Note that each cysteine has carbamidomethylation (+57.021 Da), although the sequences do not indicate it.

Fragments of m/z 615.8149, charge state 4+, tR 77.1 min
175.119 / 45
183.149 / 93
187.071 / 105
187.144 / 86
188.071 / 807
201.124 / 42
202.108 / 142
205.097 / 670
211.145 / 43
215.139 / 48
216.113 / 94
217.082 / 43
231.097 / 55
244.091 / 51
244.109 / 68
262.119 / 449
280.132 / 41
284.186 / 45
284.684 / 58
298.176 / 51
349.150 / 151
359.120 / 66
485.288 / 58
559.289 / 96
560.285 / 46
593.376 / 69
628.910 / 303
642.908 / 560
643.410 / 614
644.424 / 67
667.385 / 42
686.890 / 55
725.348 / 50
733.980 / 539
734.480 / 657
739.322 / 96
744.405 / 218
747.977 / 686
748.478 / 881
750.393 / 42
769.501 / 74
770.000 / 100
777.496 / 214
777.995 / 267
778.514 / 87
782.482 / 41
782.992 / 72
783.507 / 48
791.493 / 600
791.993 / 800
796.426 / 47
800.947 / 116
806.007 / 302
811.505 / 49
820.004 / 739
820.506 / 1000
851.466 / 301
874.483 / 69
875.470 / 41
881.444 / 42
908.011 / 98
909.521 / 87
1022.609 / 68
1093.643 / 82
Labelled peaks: 667.385: y6, 796.426: y7 +E, 909.521: y8 +L, 1022.609: y9 +I, 1093.643: y10 +A, 686.890: y13++ +AAH, 744.405: y14++ +D, 800.947: y15++ +I, 851.466: y16++ +T, 908.011: y17++ +I, 187.071: b2 +DA
Top candidate: DATDDQITIDAAHAILEHNVGIK
ID confidence: 0.90
Other candidates: none found
PTMs: none; Theoretical neutral mass: 2459.2292 Da; Precursor mass error: +0.5 ppm; Intensity explained: 9%; From protein: Isocitrate dehydrogenase [NADP] (Esi_0048_0101, D7G2Q2); Position in protein: 92-114; Protein's organism: Ectocarpus siliculosus; Neutral mass: 2459.230 Da

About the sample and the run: Sample: Ectocarpus siliculosus. Conditions of this sample: strain: Ec32; material: histones from isolated nuclei; extract: acid-extracted histones, SDS-PAGE gel band, protease digest. Digestion: trypsin. Note that the data were acquired on Q Exactive HF-X with HCD fragmentation.